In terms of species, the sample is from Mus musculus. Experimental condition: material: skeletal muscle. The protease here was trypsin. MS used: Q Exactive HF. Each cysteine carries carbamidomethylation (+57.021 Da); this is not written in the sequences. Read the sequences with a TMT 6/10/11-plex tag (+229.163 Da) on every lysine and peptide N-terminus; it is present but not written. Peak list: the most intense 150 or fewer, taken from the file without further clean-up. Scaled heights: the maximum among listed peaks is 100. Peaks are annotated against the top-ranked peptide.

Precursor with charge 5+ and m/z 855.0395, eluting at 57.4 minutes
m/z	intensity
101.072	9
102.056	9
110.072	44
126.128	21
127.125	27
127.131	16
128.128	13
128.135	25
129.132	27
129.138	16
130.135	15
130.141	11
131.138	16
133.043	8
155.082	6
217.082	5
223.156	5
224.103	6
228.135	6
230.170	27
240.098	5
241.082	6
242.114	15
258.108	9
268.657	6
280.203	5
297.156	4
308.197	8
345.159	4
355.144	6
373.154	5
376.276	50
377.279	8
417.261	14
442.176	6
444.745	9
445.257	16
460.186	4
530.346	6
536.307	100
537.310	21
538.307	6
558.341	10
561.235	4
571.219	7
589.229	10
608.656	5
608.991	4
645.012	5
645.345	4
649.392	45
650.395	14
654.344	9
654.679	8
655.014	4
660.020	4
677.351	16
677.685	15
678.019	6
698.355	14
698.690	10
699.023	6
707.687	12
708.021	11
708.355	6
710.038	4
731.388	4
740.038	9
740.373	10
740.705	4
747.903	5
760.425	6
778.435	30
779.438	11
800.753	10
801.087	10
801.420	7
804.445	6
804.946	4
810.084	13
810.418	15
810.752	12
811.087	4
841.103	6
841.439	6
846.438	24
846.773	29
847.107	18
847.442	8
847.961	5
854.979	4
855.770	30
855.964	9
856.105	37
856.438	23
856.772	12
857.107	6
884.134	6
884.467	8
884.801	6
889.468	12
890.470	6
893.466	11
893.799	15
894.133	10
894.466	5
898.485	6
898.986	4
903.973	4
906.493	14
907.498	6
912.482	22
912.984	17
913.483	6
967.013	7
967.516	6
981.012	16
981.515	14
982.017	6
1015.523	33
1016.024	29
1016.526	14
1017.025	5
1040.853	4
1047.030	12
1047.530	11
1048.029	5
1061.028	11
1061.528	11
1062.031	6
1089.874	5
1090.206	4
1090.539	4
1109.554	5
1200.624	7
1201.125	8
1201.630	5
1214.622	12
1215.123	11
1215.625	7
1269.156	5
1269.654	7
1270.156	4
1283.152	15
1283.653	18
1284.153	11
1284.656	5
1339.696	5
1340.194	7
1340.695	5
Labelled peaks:
101.072	imm(Q)
102.056	imm(E)
110.072	imm(H)
126.128	reporter
127.125	reporter
127.131	reporter
128.128	reporter
128.135	reporter
129.132	reporter
129.138	reporter
130.135	reporter
130.141	reporter
131.138	reporter
133.043	imm(C(cam))
155.082	int(PG)
217.082	int(ES)
224.103	int(PGS-H2O)
228.135	int(VQ)
230.170	tag ion
240.098	int(QE-H2O)
242.114	int(PGS)
258.108	int(QE)
268.657	y2 2+
308.197	int(PPL)
355.144	int(CPP)
373.154	int(PGSM)
376.276	y1
377.279	y1 isotope
444.745	y5-H2O 2+
445.257	int(PPLH)
460.186	int(PGSMS)
536.307	y2
537.310	y2 isotope
558.341	int(PPLHI)
589.229	int(PGSMSE)
608.656	b11 3+
608.991	b11 3+ isotope
649.392	y3
650.395	y3 isotope
654.344	b12 3+
654.679	b12 3+ isotope
655.014	b12 3+ 2nd isotope
707.687	b13 3+
708.021	b13 3+ isotope
708.355	b13 3+ 2nd isotope
731.388	b4
740.038	b14 3+
740.373	b14 3+ isotope
740.705	b14 3+ 2nd isotope
747.903	b8 2+
760.425	y4-H2O
778.435	y4
779.438	y4 isotope
804.445	b9 2+
804.946	b9 2+ isotope
810.084	b16 3+
810.418	b16 3+ isotope
810.752	b16 3+ 2nd isotope
811.087	b16 3+ 3rd isotope
847.961	b10 2+
889.468	y5-NH3
890.470	y5-NH3 isotope
893.466	b18 3+
893.799	b18 3+ isotope
894.133	b18 3+ 2nd isotope
894.466	b18 3+ 3rd isotope
903.973	b11-NH3 2+
906.493	y5
907.498	y5 isotope
912.482	b11 2+
912.984	b11 2+ isotope
913.483	b11 2+ 2nd isotope
981.012	b12 2+
981.515	b12 2+ isotope
982.017	b12 2+ 2nd isotope
1061.028	b13 2+
1061.528	b13 2+ isotope
1062.031	b13 2+ 2nd isotope
1109.554	b14 2+
1214.622	b16 2+
1215.123	b16 2+ isotope
1215.625	b16 2+ 2nd isotope
1283.152	b17 2+
1283.653	b17 2+ isotope
1284.153	b17 2+ 2nd isotope
1284.656	b17 2+ 3rd isotope
1339.696	b18 2+
1340.194	b18 2+ isotope
1340.695	b18 2+ 2nd isotope
Sequence: RESEKENYLSEHCPPLHIPGSMSEVQELCK (prob. 0.99)
Modifications: only the fixed ones; Chemical formula: C175[13C]12H299N46[15N]3O58S3; Monoisotopic mass: 4270.1429 Da; Precursor error: +4.3 ppm; Residues whose order the peaks leave open: R1-E4, K5-Y8, P15-L16, P19-V25